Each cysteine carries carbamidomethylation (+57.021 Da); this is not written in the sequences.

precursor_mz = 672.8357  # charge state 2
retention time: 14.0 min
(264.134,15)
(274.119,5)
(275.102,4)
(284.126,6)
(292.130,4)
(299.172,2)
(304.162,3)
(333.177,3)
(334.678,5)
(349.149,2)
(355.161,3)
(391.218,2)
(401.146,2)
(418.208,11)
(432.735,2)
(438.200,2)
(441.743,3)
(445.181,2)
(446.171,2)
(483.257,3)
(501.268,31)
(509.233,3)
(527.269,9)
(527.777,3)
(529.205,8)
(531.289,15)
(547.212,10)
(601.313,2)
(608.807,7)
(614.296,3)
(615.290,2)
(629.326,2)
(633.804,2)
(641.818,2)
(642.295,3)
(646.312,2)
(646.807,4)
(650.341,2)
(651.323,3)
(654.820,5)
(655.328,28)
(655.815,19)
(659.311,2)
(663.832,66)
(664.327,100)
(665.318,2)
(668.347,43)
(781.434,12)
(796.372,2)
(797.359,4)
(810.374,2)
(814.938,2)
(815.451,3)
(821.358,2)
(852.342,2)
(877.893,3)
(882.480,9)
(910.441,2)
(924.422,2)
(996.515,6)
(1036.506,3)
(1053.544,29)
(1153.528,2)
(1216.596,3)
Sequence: QYGNTIHLNER [confident]
Mods: none
Calculated monoisotopic mass: 1343.6582 Da
Matched intensity: 71%
Cleavages seen: 9 of 10
Species: Myxococcus xanthus
Measured neutral mass: 1343.657 Da
Annotated peaks: a2 = 264.134; b2-H2O = 274.119; b2-NH3 = 275.102; b2 = 292.130; y2 = 304.162; y5²⁺ = 334.678; b3 = 349.149; y6²⁺ = 391.218; y3 = 418.208; y7-H2O²⁺ = 432.735; y7²⁺ = 441.743; b4-H2O = 445.181; b4-NH3 = 446.171; y9²⁺ = 527.269; y4 = 531.289; b5-NH3 = 547.212; y10²⁺ = 608.807; y5-H2O = 650.341; y5-NH3 = 651.323; b6-H2O = 659.311; precursor-H2O²⁺ = 663.832; precursor-NH3²⁺ = 664.327; y5 = 668.347; y6 = 781.434; b7-H2O = 796.372; b7-NH3 = 797.359; y7 = 882.480; b8-NH3 = 910.441; y8 = 996.515; y9-NH3 = 1036.506; y9 = 1053.544; b10-NH3 = 1153.528; y10 = 1216.596

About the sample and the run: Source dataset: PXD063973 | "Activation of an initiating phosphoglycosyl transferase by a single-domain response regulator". The sample was obtained from Myxococcus xanthus DK 1622. Recorded for this sample: strain: DK1622 background; material: cells. The enzyme used for digestion was trypsin. Instrument and fragmentation method: Orbitrap Exploris 480, HCD.